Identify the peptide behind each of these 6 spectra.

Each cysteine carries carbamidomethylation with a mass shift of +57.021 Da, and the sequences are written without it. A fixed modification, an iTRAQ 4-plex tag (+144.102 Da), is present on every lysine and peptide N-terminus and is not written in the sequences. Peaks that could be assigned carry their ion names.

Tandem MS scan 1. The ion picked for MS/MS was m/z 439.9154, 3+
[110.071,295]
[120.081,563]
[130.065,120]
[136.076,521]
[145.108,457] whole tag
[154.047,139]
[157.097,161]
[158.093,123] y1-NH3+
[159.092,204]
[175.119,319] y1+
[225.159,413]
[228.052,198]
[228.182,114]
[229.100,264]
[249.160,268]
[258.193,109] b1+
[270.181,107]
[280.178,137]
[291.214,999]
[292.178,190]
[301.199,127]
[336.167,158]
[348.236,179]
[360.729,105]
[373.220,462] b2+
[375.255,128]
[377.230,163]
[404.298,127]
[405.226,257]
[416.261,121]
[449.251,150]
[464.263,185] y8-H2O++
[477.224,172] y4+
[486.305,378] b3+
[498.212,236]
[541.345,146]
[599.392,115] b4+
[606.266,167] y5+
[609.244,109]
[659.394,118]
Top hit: LDILLENMGR (confident, 99%)
Share of listed intensity explained: 27%
Cleavages seen: 7 of 9
Protein: Beta-galactosidase-1-like protein (Glb1l, Q8VC60)
Position in protein: 467-476
Organism: Mus musculus

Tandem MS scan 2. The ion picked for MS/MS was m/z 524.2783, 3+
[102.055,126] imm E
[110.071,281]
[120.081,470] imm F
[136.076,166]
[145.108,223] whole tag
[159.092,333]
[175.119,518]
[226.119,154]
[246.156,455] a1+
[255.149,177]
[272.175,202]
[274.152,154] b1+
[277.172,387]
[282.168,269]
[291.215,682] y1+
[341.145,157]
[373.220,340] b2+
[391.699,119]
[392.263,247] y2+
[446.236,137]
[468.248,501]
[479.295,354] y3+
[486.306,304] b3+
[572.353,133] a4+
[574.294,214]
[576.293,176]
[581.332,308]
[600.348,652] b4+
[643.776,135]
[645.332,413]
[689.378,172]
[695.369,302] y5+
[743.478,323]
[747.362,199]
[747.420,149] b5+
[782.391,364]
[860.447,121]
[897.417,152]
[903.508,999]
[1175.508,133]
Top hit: EVINFESESTK (confident, 99%)
Share of listed intensity explained: 39%
Cleavages seen: 9 of 10
Protein: Cilia- and flagella- associated protein 210 (Cfap210, A0JLY1)
Position in protein: 471-481
Organism: Mus musculus

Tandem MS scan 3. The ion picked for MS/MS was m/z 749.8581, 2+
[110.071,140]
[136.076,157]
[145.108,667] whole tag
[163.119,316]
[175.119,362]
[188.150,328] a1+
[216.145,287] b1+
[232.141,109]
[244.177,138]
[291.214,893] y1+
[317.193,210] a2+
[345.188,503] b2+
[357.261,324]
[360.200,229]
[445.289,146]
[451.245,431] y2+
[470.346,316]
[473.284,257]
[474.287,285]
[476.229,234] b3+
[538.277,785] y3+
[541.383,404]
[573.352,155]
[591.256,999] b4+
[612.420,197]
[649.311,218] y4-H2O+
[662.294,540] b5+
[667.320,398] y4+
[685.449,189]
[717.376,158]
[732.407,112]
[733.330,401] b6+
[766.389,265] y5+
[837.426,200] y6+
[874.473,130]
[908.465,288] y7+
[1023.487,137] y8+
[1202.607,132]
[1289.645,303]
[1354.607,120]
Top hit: AEMDAAVESCK (confident, 99%)
Share of listed intensity explained: 62%
Cleavages seen: 10 of 10
Protein: Methylmalonate-semialdehyde/malonate-semialdehyde dehydrogenase [acylating], mitochondrial (Aldh6a1, Q9EQ20)
Position in protein: 77-87
Organism: Mus musculus

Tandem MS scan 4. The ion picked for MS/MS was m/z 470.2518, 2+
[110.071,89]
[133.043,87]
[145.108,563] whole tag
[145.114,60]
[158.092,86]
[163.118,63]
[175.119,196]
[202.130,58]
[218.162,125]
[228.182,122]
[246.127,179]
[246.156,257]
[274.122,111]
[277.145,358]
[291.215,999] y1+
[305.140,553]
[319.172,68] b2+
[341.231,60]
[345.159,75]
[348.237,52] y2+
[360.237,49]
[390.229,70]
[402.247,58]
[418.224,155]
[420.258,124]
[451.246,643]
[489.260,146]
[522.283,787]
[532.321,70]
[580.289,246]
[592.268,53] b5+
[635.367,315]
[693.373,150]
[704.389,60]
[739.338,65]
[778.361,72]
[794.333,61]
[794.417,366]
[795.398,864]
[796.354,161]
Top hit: SSEGSGK (fairly confident, 90%)
Share of listed intensity explained: 20%
Cleavages seen: 3 of 6

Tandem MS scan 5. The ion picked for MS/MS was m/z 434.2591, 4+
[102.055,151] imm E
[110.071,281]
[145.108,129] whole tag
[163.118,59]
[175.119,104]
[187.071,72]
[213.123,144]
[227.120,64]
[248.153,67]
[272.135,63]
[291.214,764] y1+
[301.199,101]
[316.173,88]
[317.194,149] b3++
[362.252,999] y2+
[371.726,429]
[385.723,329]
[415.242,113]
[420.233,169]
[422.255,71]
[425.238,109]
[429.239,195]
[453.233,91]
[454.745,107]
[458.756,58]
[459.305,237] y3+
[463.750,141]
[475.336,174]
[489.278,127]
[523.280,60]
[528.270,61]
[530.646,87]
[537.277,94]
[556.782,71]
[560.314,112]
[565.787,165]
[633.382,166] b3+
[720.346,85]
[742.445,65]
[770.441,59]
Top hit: TDKEGSPKPAK (fairly confident, 90%)
Share of listed intensity explained: 39%
Cleavages seen: 4 of 10
Protein: Cylicin-2 (Cylc2, A0A571BEE2)
Position in protein: 144-154
Organism: Mus musculus

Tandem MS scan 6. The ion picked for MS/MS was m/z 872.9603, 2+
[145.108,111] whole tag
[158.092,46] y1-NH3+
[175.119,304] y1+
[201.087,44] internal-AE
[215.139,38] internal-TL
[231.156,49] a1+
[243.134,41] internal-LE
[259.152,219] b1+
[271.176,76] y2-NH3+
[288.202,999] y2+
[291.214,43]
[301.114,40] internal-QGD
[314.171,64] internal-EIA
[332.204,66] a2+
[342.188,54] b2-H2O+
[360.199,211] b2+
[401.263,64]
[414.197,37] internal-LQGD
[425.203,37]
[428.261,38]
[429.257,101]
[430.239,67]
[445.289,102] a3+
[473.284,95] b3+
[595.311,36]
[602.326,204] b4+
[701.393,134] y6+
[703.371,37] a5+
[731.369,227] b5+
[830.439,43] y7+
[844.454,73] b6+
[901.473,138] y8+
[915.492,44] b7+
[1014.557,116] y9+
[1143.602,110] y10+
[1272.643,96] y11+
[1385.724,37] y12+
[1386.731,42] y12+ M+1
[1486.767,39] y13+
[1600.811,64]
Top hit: NTLEEIAELQGDIR (confident, 99%)
Share of listed intensity explained: 90%
Cleavages seen: 10 of 13
Protein: Tektin-2 (Tekt2, Q922G7)
Position in protein: 285-298
Organism: Mus musculus

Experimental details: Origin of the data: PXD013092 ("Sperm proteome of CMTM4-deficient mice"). Organism of origin: Mus musculus. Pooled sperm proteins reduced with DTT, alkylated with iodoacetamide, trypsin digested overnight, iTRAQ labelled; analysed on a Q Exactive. Experimental condition: material: sperm; itraq mix: Cmtm4 knockout and wild type. Cleavage enzyme: trypsin. The experiment used Q Exactive as its mass spectrometer.